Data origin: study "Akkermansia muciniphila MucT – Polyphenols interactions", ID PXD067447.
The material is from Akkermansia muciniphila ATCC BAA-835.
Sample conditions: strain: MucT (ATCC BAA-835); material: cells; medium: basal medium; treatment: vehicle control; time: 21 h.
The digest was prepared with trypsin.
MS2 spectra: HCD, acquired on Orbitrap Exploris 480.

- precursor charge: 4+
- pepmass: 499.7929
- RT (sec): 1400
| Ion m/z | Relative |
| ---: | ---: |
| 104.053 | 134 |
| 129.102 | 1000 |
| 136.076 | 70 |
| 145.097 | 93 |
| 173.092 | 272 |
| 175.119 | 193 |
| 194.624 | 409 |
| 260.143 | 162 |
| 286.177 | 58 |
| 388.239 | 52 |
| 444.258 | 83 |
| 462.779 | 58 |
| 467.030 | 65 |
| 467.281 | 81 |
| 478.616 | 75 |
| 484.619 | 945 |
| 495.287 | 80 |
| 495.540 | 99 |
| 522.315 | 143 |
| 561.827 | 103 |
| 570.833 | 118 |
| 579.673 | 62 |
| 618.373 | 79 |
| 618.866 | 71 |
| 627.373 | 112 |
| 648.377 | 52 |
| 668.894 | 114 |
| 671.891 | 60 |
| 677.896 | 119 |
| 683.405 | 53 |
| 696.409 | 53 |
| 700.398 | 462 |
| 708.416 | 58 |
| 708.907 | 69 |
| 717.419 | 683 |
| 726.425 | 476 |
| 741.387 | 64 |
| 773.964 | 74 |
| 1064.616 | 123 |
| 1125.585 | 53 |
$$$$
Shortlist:
  MKTALPTIGIRPTIDGRR 0.90
Mods: none
Chemical formula: C86H154N28O24S
Theoretical neutral mass: 1995.1411 Da
Precursor error: +0.7 ppm
Matched intensity: 67%
Backbone bonds with an ion: 9 of 17
Protein match: L-fucose isomerase (fucI, B2UN39)
Location: 1-18
Species: Akkermansia muciniphila
Measured neutral mass: 1995.142 Da
Interpreted peaks:
484.619 → y13+++
717.419 → y13-H2O++
726.425 → y13++
194.624 → y3++
173.092 → internal TA
175.119 → y1+
260.143 → b2+
522.315 → y14+++
104.053 → imm. M
677.896 → y12++
570.833 → y10++
668.894 → y12-H2O++
627.373 → y11++
561.827 → y10-H2O++
495.540 → p-NH3++++
145.097 → internal TA-CO
467.281 → y17++++ isotope
495.287 → p-H2O++++
618.373 → y11-H2O++
773.964 → y14-H2O++
618.866 → y11-NH3++
467.030 → y17++++
579.673 → y16+++
286.177 → internal TAL
388.239 → y3+